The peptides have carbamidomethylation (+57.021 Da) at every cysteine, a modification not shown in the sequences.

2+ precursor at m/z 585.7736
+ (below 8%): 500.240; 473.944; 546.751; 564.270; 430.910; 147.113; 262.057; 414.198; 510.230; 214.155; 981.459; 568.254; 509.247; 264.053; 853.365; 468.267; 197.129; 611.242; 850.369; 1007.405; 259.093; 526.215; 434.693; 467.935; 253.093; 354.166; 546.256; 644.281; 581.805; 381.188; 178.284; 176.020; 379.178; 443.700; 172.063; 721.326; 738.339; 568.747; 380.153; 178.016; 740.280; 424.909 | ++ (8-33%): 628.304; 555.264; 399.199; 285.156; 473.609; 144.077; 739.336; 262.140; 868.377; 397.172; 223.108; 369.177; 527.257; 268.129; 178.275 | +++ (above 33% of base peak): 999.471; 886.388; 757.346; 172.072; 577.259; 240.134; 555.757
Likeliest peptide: [Carbamyl]-QLEETQHDK
Chance of being right: 80%
Observed mass: 1169.533 Da
Ion assignments: 999.47: y8, 886.39: y7, 757.35: y6, 172.07: b1, 577.26: parent-NH3++, 628.30: y5, 399.20: y3, 285.16: b2, 144.08: a1, 739.34: y6-H2O, 262.14: y2, 868.38: y7-H2O, 397.17: b3-NH3, 527.26: y4, 268.13: b2-NH3, 500.24: y8++, 147.11: y1, 414.20: b3, 510.23: y4-NH3, 981.46: y8-H2O, 509.25: y4-H2O, 1007.41: b8-NH3, 259.09: int(EE), 526.22: b4-NH3, 434.69: y7-H2O++, 253.09: int(HD), 381.19: y3-H2O, 379.18: y6++, 443.70: y7++

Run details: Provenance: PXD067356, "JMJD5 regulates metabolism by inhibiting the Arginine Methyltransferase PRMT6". Species listed for the study: Homo sapiens and Mus musculus. Protease for the digest: trypsin. Spectra were recorded on Orbitrap Fusion Lumos using HCD fragmentation.